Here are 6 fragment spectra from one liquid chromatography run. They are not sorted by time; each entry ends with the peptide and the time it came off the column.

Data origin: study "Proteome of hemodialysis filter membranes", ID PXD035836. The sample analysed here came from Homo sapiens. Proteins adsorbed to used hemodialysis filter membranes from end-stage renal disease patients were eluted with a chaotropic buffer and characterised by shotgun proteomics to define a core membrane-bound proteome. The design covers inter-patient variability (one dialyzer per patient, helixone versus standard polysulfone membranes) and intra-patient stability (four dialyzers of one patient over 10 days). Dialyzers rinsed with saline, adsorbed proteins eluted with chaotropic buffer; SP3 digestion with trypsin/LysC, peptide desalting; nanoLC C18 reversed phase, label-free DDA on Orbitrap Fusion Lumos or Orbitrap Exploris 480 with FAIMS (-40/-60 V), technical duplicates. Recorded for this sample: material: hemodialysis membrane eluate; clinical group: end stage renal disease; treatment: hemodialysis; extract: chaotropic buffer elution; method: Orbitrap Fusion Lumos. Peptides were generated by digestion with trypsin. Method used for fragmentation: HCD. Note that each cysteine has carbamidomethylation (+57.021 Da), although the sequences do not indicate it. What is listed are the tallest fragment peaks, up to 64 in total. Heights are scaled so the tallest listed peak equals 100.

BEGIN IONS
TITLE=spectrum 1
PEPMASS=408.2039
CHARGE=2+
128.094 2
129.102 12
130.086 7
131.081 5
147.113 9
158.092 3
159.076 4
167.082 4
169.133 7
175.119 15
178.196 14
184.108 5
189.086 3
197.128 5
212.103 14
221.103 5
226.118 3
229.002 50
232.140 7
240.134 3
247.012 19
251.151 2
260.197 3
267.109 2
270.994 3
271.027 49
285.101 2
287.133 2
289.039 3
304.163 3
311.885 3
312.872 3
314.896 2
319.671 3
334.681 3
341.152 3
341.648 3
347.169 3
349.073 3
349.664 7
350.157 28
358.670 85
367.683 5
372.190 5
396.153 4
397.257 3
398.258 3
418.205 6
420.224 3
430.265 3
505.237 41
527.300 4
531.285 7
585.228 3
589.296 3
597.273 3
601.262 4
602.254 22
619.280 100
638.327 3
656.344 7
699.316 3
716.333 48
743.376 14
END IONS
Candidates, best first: {"VPNSNER": "confident"}
Ions assigned: 158.092 -> y1-NH3 | 169.133 -> a2 | 175.119 -> y1 | 184.108 -> internal PN-CO | 197.128 -> b2 | 212.103 -> internal PN | 287.133 -> y2-NH3 | 304.163 -> y2 | 349.664 -> y6-H2O²⁺ | 350.157 -> y6-NH3²⁺ | 358.670 -> y6²⁺ | 418.205 -> y3 | 505.237 -> y4 | 602.254 -> y5-NH3 | 619.280 -> y5 | 716.333 -> y6
Recorded at 27.0 min

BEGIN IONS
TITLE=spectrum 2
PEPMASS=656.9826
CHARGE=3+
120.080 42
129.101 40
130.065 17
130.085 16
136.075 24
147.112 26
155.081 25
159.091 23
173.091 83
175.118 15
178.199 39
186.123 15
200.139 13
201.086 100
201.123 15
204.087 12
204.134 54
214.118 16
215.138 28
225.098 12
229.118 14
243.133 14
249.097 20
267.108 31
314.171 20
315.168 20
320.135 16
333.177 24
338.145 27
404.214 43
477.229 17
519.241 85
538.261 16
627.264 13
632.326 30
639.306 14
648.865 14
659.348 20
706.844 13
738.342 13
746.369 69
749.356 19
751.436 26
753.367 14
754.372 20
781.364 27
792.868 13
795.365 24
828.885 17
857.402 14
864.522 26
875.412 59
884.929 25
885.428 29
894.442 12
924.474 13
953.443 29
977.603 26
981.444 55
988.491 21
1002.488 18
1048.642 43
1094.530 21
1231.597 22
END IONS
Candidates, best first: {"AELASHEGWLENIDAEGK": "confident"}
Ions assigned: 129.101 -> y1-H2O | 130.085 -> y1-NH3 | 147.112 -> y1 | 159.091 -> immonium W | 173.091 -> a2 | 186.123 -> y2-H2O | 201.086 -> b2 | 201.123 -> internal ID-CO | 204.134 -> y2 | 215.138 -> internal EL-CO | 225.098 -> internal SH | 229.118 -> internal ID | 243.133 -> internal EL | 249.097 -> internal HE-H2O | 267.108 -> internal HE | 314.171 -> b3 | 315.168 -> y3-H2O | 333.177 -> y3 | 404.214 -> y4 | 519.241 -> y5 | 632.326 -> y6 | 738.342 -> b7 | 746.369 -> y7 | 749.356 -> y13²⁺ | 792.868 -> y14²⁺ | 795.365 -> b8 | 857.402 -> y8-H2O | 875.412 -> y8 | 884.929 -> y16²⁺ | 885.428 -> y16²⁺ M+1 | 953.443 -> a9 | 981.444 -> b9 | 988.491 -> y9 | 1094.530 -> b10 | 1231.597 -> y11
Recorded at 103.6 min

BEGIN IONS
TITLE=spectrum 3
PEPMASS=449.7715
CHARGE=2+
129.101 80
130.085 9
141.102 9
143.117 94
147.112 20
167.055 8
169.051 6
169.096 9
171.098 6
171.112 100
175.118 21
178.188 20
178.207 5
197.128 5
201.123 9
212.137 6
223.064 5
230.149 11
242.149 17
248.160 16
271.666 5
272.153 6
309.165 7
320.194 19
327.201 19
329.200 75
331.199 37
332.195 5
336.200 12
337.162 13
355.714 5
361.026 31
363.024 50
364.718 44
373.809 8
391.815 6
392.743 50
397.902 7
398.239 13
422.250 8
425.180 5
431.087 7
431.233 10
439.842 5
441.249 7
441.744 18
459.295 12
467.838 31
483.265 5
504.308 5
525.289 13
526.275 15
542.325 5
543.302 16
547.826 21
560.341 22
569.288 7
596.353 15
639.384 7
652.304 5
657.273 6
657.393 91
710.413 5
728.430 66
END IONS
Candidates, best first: {"AVAPTKPSK": "confident"}
Ions assigned: 129.101 -> y1-H2O | 130.085 -> y1-NH3 | 141.102 -> internal AP-CO | 143.117 -> a2 | 147.112 -> y1 | 169.096 -> internal AP | 171.112 -> b2 | 230.149 -> y4²⁺ | 242.149 -> b3 | 271.666 -> y5-H2O²⁺ | 320.194 -> y6-H2O²⁺ | 327.201 -> internal PTK | 329.200 -> y6²⁺ | 331.199 -> y3 | 355.714 -> y7-H2O²⁺ | 364.718 -> y7²⁺ | 398.239 -> internal APTK | 459.295 -> y4 | 542.325 -> y5-H2O | 560.341 -> y5 | 639.384 -> y6-H2O | 657.393 -> y6 | 710.413 -> y7-H2O | 728.430 -> y7
Recorded at 26.7 min

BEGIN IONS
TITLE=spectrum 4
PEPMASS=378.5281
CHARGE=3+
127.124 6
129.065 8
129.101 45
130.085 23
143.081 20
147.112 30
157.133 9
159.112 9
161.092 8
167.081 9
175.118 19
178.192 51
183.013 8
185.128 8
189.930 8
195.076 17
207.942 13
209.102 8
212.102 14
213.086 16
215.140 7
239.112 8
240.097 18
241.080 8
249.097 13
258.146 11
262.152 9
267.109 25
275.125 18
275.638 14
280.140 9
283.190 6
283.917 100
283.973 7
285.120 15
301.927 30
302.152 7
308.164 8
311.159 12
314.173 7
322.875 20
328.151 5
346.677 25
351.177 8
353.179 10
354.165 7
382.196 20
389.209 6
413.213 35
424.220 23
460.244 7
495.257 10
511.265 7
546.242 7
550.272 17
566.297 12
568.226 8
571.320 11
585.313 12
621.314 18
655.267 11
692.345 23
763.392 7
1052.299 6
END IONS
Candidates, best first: {"QELAAAHHEK": "confident"}
Ions assigned: 129.101 -> y1-H2O | 130.085 -> y1-NH3 | 147.112 -> y1 | 240.097 -> b2-H2O | 241.080 -> b2-NH3 | 258.146 -> y2-H2O | 275.638 -> y4²⁺ | 280.140 -> internal AAH | 302.152 -> y5-H2O²⁺ | 311.159 -> y5²⁺ | 346.677 -> y6²⁺ | 351.177 -> internal AAAH | 353.179 -> b3-H2O | 354.165 -> b3-NH3 | 382.196 -> y7²⁺ | 413.213 -> y3 | 424.220 -> b4-H2O | 495.257 -> b5-H2O | 550.272 -> y4 | 566.297 -> b6-H2O | 621.314 -> y5 | 692.345 -> y6 | 763.392 -> y7
Recorded at 26.4 min

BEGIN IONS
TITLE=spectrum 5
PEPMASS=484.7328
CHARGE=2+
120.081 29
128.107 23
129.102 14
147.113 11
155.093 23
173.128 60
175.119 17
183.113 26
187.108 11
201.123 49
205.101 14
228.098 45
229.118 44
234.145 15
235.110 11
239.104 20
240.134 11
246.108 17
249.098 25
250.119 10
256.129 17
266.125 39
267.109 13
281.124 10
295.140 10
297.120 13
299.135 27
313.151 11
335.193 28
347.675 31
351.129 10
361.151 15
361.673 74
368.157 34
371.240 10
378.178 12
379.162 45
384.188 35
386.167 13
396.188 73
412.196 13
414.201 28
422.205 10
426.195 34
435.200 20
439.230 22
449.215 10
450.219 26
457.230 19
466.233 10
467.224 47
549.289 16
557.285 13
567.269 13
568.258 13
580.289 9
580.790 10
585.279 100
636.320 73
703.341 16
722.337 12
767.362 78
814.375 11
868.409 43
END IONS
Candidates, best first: {"HQTFAHEV": "fairly confident"}
Ions assigned: 120.081 -> immonium F | 229.118 -> y2-H2O | 249.098 -> b2-NH3 | 266.125 -> b2 | 361.673 -> b6²⁺ | 384.188 -> y3 | 426.195 -> b7²⁺ | 557.285 -> a5 | 567.269 -> b5-H2O | 568.258 -> b5-NH3 | 585.279 -> b5 | 703.341 -> y6 | 722.337 -> b6 | 814.375 -> y7-NH3
Recorded at 52.9 min

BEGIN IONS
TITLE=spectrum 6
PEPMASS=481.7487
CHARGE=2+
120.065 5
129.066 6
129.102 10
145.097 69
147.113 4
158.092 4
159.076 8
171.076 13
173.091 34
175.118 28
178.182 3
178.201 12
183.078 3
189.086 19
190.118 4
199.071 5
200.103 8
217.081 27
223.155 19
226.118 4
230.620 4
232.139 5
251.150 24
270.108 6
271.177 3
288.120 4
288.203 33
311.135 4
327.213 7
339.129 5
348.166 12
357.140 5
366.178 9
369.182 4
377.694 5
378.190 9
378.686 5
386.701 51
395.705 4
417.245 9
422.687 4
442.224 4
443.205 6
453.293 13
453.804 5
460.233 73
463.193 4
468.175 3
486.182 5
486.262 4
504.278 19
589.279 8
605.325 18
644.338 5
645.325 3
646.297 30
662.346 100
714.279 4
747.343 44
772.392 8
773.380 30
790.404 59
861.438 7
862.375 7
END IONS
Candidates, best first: {"TAQGTSELR": "confident"}
Ions assigned: 145.097 -> a2 | 158.092 -> y1-NH3 | 159.076 -> internal GT | 171.076 -> internal TS-H2O | 173.091 -> b2 | 175.118 -> y1 | 189.086 -> internal TS | 199.071 -> internal SE-H2O | 200.103 -> internal AQ | 217.081 -> internal SE | 271.177 -> y2-NH3 | 288.203 -> y2 | 386.701 -> y7-H2O²⁺ | 395.705 -> y7²⁺ | 417.245 -> y3 | 486.262 -> y4-H2O | 504.278 -> y4 | 605.325 -> y5 | 644.338 -> y6-H2O | 645.325 -> y6-NH3 | 662.346 -> y6 | 772.392 -> y7-H2O | 773.380 -> y7-NH3 | 790.404 -> y7 | 861.438 -> y8
Recorded at 39.4 min